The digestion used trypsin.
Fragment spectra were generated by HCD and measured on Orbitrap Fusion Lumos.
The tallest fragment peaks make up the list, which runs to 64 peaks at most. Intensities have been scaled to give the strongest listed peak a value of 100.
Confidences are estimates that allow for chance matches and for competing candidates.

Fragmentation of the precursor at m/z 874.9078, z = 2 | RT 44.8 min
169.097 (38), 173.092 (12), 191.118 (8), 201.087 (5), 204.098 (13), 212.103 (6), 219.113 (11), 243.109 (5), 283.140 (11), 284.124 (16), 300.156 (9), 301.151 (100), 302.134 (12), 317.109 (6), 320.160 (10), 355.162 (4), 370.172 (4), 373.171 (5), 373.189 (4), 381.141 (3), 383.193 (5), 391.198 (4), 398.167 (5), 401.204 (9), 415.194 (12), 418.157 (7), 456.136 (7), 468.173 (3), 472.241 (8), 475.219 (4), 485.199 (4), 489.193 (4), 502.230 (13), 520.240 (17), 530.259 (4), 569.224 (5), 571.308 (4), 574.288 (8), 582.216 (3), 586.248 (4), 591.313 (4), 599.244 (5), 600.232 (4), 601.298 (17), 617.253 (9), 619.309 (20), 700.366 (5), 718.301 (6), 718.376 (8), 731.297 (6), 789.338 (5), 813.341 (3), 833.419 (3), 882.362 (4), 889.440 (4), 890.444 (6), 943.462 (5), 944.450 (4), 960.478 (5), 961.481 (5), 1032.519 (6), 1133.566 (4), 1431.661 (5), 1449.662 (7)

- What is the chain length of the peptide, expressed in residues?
  The peptide has 18 residues.

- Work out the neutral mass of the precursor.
  Neutral mass: 1747.801 Da; formula: (m/z − 1.00728) × 2.

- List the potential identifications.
  FATAEVVNGAATSDNPAN
Confidence: very high
Could also be: nothing close

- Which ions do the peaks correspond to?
  PA internal at 169.097 | AT internal at 173.092 | a2 at 191.118 | AE internal at 201.087 | y2 at 204.098 | NP internal at 212.103 | b2 at 219.113 | NGA internal at 243.109 | y3-18 at 283.140 | y3-17 at 284.124 | AEV internal at 300.156 | y3 at 301.151 | TAE internal at 302.134 | SDN internal at 317.109 | b3 at 320.160 | ATAE internal at 373.171 | b4-18 at 373.189 | b4 at 391.198 | y4-17 at 398.167 | TAEV internal at 401.204 | y4 at 415.194 | TSDN internal at 418.157 | b5-18 at 502.230 | b5 at 520.240 | a6 at 591.313 | y6-18 at 599.244 | y6-17 at 600.232 | b6-18 at 601.298 | y6 at 617.253 | b6 at 619.309 | b7-18 at 700.366 | y7 at 718.301 | b7 at 718.376 | y8 at 789.338 | b9 at 889.440 | b10 at 960.478 | b10 isotope at 961.481

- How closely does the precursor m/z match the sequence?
  The calculated m/z is 874.9079, so the error is -0.1 ppm.

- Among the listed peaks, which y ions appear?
  y2, y3, y4, y6, y7 and y8.